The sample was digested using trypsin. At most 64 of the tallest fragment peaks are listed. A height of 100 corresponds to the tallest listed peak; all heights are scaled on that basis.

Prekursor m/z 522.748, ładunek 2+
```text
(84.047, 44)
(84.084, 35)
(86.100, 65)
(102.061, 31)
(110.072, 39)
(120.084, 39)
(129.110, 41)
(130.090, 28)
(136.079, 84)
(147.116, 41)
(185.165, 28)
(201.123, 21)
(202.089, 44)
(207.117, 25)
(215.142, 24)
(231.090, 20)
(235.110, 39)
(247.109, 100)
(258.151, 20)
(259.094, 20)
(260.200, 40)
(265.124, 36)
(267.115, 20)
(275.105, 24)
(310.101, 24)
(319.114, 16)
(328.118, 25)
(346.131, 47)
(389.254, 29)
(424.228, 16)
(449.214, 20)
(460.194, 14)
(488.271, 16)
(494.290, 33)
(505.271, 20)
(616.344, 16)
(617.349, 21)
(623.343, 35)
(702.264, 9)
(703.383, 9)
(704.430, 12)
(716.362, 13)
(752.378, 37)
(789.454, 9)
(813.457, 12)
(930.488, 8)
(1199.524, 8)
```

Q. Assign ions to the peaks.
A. 120.084: imm. F | 260.200: y2 | 275.105: b2-H2O | 389.254: y3-H2O | 449.214: y7-H2O(2+) | 494.290: y4 | 623.343: y5 | 752.378: y6

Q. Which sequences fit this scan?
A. {"EYEESFLK": "98%"}

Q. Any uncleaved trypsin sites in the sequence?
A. No.

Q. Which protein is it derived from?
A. Bifunctional aminodeoxychorismate synthase component I/aminotransferase (B0X56_02210, A0ABD6QY97, Helicobacter pylori), residues 345 to 352; it is shared, with other genes numbering 35.

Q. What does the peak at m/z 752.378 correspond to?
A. The peak at m/z 752.378 is assigned to y6, which represents the last 6 residues (EESFLK), charge 1+.

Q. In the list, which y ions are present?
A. y2, y4, y5 and y6.